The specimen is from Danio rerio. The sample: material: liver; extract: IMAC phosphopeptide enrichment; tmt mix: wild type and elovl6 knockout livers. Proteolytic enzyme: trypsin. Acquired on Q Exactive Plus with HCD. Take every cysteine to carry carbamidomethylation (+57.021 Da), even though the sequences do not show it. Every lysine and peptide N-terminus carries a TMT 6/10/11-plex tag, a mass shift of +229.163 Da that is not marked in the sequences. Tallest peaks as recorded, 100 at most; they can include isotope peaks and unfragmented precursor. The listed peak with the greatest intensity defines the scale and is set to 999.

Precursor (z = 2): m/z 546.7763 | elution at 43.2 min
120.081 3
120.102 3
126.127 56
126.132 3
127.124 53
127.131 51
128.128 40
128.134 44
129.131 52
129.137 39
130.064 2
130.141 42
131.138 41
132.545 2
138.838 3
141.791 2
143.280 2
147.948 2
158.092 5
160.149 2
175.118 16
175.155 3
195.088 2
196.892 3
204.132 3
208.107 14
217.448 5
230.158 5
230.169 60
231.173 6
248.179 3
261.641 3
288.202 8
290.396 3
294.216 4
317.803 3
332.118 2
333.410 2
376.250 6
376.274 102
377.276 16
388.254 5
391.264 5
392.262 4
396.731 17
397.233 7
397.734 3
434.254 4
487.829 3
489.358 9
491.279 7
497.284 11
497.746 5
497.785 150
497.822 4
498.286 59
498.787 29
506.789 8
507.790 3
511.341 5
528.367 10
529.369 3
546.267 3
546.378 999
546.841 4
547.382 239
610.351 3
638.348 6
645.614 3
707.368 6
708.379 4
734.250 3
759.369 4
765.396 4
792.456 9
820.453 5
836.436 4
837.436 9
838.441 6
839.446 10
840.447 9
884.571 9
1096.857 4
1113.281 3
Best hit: GFGFS(ph)LR
Certainty: fairly confident, 90%
Also possible: GFGFS(ph)IR, doubtful, 5%
Formula: C45[13C]4H75N11[15N]O14P | Explained intensity: 33% | Bond coverage: 5 of 6 | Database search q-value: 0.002 | Neutral mass: 1091.538 Da | Residues the ladder does not order: G1-F2
Fragment matches for the first candidate: 120.081 [immonium F] | 126.127 [reporter] | 126.132 [reporter] | 127.124 [reporter] | 127.131 [reporter] | 128.128 [reporter] | 128.134 [reporter] | 129.131 [reporter] | 129.137 [reporter] | 130.141 [reporter] | 131.138 [reporter] | 158.092 [y1-NH3] | 175.118 [y1] | 230.169 [cleaved tag] | 231.173 [cleaved tag isotope] | 288.202 [y2] | 434.254 [b2] | 491.279 [b3] | 497.785 [parent-H3PO4^2+] | 498.286 [parent-H3PO4^2+ isotope] | 498.787 [parent-H3PO4^2+ 2nd isotope] | 610.351 [a4] | 638.348 [b4] | 707.368 [b5-H3PO4] | 820.453 [b6-H3PO4]